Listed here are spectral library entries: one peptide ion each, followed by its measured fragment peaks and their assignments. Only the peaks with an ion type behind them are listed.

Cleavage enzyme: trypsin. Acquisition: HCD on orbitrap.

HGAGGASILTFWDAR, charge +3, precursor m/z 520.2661
110.07 318 imm(H)
120.08 733 imm(F)
158.09 85 y1-NH3
159.09 270 imm(W)
175.12 245 y1
187.15 53 int. LT-CO
195.09 213 b2
215.14 53 int. LT
229.13 76 y2-NH3
246.16 999 y2
248.11 58 b3-H2O
260.62 64 b7-H2O^2+
266.13 107 b3
302.12 54 int. WD
344.16 71 y3-NH3
361.18 192 y3
380.17 162 b5
423.21 112 a6
451.21 319 b6
510.24 130 a7
530.24 65 y4-NH3
538.24 873 b7
547.26 415 y4
623.33 227 a8
633.31 256 b8-H2O
651.32 376 b8
694.33 417 y5
764.41 71 b9
795.38 724 y6
847.44 62 b10-H2O
890.45 101 y7-H2O
908.47 277 y7
Conf.: 99%

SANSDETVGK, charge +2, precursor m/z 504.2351
129.10 212 y1-H2O
130.09 62 y1-NH3
131.08 999 a2
141.07 47 b2-H2O
147.11 124 y1
158.09 33 int. AN-CO
159.08 348 b2
174.09 41 int. NS-CO
186.09 64 int. AN
186.12 54 y2-H2O
201.12 36 int. TV
202.08 76 int. NS
204.13 357 y2
273.12 32 b3
303.20 182 y3
328.11 52 int. DET-H2O
332.11 39 int. SDE
346.12 46 int. DET
404.25 138 y4
433.16 58 int. SDET
446.15 45 int. NSDE
515.28 33 y5-H2O
533.29 104 y5
648.32 97 y6
735.35 190 y7
832.37 99 y8-NH3
849.40 158 y8
Conf.: 99%

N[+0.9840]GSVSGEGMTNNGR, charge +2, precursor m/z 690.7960
145.06 71 a2
158.09 32 y1-NH3
159.11 111 int. SV-CO
173.06 198 b2
175.12 104 y1
187.07 47 int. GE
187.11 90 int. SV
232.09 175 a3
232.14 60 y2
242.08 411 b3-H2O
260.09 518 b3
274.10 39 int. SGE
331.16 61 int. GSVS
341.15 107 b4-H2O
346.18 42 y3
460.23 62 y4
561.28 158 y5
749.34 446 y7
878.38 131 y8
918.38 33 y9-NH3
935.40 493 y9
1004.42 82 y10-H2O
1005.42 79 y10-NH3
1022.43 999 y10
1121.50 81 y11
Conf.: 98%

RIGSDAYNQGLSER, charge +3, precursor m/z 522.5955
101.07 64 imm(Q)
136.08 999 imm(Y)
158.09 31 y1-NH3
175.12 187 y1
217.08 35 int. SE
243.11 30 int. NQ
278.12 39 int. YN
304.16 43 y2
336.18 30 y6-H2O^2+
374.17 49 y3-NH3
391.20 237 y3
504.28 101 y4
512.25 38 b5-NH3
529.28 652 b5
561.30 373 y5
572.32 74 a6
600.31 515 b6
672.34 81 y6-NH3
689.36 136 y6
735.38 158 a7
763.38 179 b7
786.38 76 y7-NH3
803.41 135 y7
849.43 33 a8
877.42 75 b8
Conf.: 99%